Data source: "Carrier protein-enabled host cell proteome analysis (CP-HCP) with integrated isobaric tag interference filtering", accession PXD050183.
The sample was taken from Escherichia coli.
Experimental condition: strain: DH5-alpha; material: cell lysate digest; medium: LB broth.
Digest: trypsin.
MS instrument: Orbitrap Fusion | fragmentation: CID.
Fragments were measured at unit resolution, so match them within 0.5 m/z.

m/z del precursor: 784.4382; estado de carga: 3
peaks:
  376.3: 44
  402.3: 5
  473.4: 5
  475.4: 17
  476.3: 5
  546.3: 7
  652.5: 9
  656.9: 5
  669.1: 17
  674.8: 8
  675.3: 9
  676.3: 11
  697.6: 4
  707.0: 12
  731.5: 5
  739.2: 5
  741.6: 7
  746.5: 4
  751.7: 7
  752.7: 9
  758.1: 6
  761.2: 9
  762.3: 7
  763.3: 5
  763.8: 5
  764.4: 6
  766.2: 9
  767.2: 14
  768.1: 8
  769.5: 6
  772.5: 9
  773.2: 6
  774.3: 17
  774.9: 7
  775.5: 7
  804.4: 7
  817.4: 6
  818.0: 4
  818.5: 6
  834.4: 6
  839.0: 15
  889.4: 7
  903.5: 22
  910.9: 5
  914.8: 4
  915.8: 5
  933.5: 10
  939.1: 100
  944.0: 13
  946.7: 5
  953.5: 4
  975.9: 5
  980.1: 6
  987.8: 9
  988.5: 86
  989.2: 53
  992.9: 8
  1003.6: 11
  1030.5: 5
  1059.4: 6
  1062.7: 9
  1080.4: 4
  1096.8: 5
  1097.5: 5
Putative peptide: (+229.16)-VTLSGFVESQAQAEEAVK(+229.16) - 0.90
Monoisotopic mass: 2350.2786 Da | Mass error: +6.0 ppm | Bonds covered: 9 of 17 | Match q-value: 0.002 | Taxon: Escherichia coli | Precursor neutral mass: 2350.293 Da | Termini: one end was not made by the enzyme | Stretches of unproven order: V1-F6, S9-A11, Q12-A13
Peak assignments: 939.1 (b16²⁺) | 988.5 (b17²⁺) | 376.3 (y1) | 903.5 (b15²⁺) | 774.3 (b13²⁺) | 475.4 (y2) | 839.0 (b14²⁺) | 1003.6 (y7) | 933.5 (b7) | 675.3 (y4 or b11²⁺) | 1062.7 (b8) | 804.4 (y5) | 546.3 (y3) | 834.4 (b6) | 476.3 (y2 M+1) | 402.3 (a2)